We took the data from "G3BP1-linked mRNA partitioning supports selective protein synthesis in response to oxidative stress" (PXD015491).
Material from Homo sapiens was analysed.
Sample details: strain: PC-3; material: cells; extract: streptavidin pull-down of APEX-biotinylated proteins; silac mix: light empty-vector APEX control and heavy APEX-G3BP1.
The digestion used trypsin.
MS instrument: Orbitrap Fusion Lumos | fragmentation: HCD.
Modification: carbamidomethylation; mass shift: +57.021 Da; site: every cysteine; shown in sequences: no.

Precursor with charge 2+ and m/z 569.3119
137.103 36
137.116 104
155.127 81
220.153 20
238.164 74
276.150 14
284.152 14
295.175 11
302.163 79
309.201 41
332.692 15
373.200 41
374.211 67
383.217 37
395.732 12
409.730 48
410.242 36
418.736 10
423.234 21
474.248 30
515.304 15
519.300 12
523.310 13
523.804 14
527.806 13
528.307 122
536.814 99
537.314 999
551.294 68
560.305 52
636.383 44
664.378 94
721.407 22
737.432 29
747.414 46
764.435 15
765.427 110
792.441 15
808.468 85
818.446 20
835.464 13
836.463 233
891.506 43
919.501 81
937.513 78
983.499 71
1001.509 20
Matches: {"R[Label:13C(6)15N(4)]QQQLTAM[Oxidation]K[Label:13C(6)15N(2)]": "firm"}
Theoretical neutral mass: 1136.6091 Da
Precursor mass error: +0.1 ppm
Neutral mass: 1136.609 Da
Residues the ladder does not order: R1-Q2
Assigned peaks: 137.12: y1-H2O; 155.13: y1; 238.16: y2-CH4SO; 276.15: b4(2+); 284.15: y2-H2O; 295.18: b2; 302.16: y2; 309.20: y3-CH4SO; 332.69: b5(2+); 373.20: y3; 374.21: b6-H2O(2+); 383.22: b6(2+); 409.73: b7-H2O(2+); 418.74: b7(2+); 423.23: b3; 474.25: y4; 537.31: p-CH4SO(2+); 551.29: b4; 560.31: p-H2O(2+); 636.38: a5; 664.38: b5; 737.43: a6; 747.41: b6-H2O; 765.43: b6; 808.47: a7; 818.45: b7-H2O; 836.46: b7; 919.50: b8-CH4SO; 983.50: b8